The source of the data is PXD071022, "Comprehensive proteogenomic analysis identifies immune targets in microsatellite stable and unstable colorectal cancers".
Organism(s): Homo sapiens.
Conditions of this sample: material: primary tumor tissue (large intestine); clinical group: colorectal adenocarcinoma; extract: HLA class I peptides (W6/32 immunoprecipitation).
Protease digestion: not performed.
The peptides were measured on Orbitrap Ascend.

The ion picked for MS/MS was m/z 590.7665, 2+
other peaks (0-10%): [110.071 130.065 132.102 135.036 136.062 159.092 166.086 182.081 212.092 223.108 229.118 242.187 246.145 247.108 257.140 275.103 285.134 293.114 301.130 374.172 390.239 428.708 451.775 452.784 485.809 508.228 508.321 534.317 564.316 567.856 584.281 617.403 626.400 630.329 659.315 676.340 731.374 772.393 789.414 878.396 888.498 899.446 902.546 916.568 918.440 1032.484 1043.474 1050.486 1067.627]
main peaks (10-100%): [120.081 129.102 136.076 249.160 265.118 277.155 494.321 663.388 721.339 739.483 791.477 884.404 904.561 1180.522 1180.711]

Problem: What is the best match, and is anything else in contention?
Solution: {"HFVAEHYMF": 0.99}

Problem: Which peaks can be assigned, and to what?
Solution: 110.071 is imm H; 120.081 is imm F; 136.076 is imm Y; 166.086 is y1; 257.140 is a2; 285.134 is b2; 508.228 is b8(2+); 584.281 is b5; 721.339 is b6; 884.404 is b7; 1043.474 is y8; 1180.522 is precursor
Probable second peptide in the scan: LYLKVKGNVF (2+, m/z 590.86): 277.155 is b2; 390.239 is b3; 564.316 is y5; 617.403 is b5; 791.477 is y7; 904.561 is y8; 1067.627 is y9